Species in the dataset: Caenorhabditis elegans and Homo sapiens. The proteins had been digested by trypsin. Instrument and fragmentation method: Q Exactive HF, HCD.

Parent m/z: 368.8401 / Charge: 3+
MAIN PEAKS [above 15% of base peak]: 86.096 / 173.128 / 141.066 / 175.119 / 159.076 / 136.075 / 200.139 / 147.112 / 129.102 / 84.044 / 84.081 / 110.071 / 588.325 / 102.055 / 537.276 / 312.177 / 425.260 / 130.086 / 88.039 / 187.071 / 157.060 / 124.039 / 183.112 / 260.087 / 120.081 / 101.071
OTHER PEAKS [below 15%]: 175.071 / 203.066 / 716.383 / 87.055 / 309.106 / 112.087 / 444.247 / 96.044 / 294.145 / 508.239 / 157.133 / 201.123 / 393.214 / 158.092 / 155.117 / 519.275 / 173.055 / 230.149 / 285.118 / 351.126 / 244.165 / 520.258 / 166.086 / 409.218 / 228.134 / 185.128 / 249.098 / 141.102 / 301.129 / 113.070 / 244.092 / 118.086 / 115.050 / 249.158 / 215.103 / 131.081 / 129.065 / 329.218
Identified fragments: 175.119 (y1+ +R); 312.177 (y2+ +H); 425.260 (y3+ +I); 588.325 (y4+ +Y); 716.383 (y6+ +GA); 187.071 (b2+ +GE); 158.092 (y1-NH3+); 159.076 (a2+); 244.092 (int(DGA)); 260.087 (int(SDG)); 84.044 (imm E-H2O); 86.096 (imm L/I); 88.039 (imm D); 102.055 (imm E); 110.071 (imm H); 112.087 (imm R-NH3); 136.075 (imm Y)
Peptide: GESDGAYIHR
Probability correct: 99%
Modified residues: none | Calculated mass: 1103.4996 Da | Precursor error: -1.0 ppm | Share of listed intensity explained: 45% | Backbone bonds with an ion: 6 of 9 | Organism: Homo sapiens | Measured neutral mass: 1103.498 Da | Stretches of unproven order: G1-E2, S3-D4, G5-A6